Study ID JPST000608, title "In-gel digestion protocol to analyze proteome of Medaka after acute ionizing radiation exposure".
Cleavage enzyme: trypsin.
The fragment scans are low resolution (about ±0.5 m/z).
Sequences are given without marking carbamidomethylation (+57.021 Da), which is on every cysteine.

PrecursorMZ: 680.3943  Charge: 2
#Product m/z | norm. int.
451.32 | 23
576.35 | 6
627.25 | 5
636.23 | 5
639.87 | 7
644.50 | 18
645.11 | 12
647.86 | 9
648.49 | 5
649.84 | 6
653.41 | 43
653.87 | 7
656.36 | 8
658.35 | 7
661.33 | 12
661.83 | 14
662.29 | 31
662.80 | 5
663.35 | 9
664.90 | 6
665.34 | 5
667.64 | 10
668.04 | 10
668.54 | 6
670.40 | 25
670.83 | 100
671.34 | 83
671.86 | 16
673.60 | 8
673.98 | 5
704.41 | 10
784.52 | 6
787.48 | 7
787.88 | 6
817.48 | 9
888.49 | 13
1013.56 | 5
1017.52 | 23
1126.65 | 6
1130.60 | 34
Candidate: TKIEAIQTQISK [very high, 99%]
Formula: C59H106N16O20
Error: -2.1 ppm
Intensity explained: 32%
Bond coverage: 8 of 11
Stretches of unproven order: T1-K2, T8-Q9, S11-K12
Annotation: y_5 = 576.35, y_6 = 704.41, y_7 = 817.48, y_8 = 888.49, y_9 = 1017.52, y_10 = 1130.60, b_6 = 656.36, b_7 = 784.52, b_9 = 1013.56, b_10 = 1126.65, precursor-H2O^2 = 671.34